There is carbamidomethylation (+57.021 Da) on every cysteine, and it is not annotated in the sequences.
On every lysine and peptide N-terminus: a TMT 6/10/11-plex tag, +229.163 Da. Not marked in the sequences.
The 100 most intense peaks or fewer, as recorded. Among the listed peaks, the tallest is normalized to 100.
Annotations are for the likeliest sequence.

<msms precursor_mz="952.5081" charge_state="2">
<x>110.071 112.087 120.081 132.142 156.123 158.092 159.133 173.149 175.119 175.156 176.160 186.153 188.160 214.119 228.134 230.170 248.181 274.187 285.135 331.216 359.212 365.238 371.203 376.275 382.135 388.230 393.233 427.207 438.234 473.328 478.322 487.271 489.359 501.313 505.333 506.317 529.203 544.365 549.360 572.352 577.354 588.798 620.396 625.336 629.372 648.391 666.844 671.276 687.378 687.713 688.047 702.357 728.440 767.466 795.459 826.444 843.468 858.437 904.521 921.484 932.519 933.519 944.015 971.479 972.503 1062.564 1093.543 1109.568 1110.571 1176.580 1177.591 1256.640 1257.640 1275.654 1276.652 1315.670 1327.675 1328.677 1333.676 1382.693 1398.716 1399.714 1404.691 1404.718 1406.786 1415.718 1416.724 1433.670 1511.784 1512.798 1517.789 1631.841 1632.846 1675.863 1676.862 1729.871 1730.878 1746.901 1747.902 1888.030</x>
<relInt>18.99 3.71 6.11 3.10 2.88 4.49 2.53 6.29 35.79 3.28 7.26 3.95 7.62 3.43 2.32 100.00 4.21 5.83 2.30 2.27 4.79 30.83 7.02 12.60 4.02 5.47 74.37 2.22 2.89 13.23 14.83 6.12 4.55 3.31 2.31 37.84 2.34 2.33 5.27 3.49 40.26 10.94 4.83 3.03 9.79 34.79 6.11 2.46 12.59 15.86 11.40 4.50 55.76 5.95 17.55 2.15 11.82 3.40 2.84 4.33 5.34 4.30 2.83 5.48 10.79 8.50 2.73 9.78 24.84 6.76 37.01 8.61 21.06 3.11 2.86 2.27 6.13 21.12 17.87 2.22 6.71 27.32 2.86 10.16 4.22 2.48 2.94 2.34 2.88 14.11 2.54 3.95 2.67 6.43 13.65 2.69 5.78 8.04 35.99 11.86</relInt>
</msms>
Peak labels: y1+ +R 175.119, y2+ +V 274.187, y3+ +N 388.230, y4+ +L 501.313, y5+ +A 572.352, y6+ +G 629.372, y7+ +V 728.440, y8+ +D 843.468, y9+ +E 972.503, y10+ +H 1109.568, y11+ +F 1256.640, y12+ +A 1327.675, y13+ +A 1398.716, y14+ +I 1511.784, b1+ +Y 393.233, b2+ +I 506.317, b3+ +A 577.354, b4+ +A 648.391, b5+ +F 795.459, b6+ +H 932.519, b8+ +ED 1176.580, b8++ 588.798, b9+ +V 1275.654, b10++ +G 666.844, b11++ +A 702.357, y1-NH3+ 158.092, y3-NH3+ 371.203, y8-NH3+ 826.444, b9-H2O+ 1257.640, a1+ 365.238, a2+ 478.322, a3+ 549.360, a4+ 620.396, a5+ 767.466, a6+ 904.521, NV internal 214.119, LN internal 228.134, FH internal 285.135, HED internal 382.135, AAFH internal 427.207, FHED internal 529.203, immonium H 110.071, immonium R-NH3 112.087, immonium F 120.081, tag ion 230.170, b6+ 13C 933.519, b9+ 13C 1276.652
Putative peptide: YIAAFHEDVGALNVR (0.90)
Modifications: only the fixed ones
Chemical formula: C84[13C]4H135N22[15N]O24
Theoretical neutral mass: 1903.0155 Da
Error: -7.3 ppm
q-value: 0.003
From protein: Cysteine--tRNA ligase (cysS, Q932G0)
Protein positions: 92-106
Organism: Staphylococcus aureus

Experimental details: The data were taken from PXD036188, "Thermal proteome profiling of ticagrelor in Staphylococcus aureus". Species of origin: Staphylococcus aureus. Sample details: tmt mix: ticagrelor doses and temperatures (2D thermal proteome profiling). The protease used was trypsin. Instrument = Q Exactive.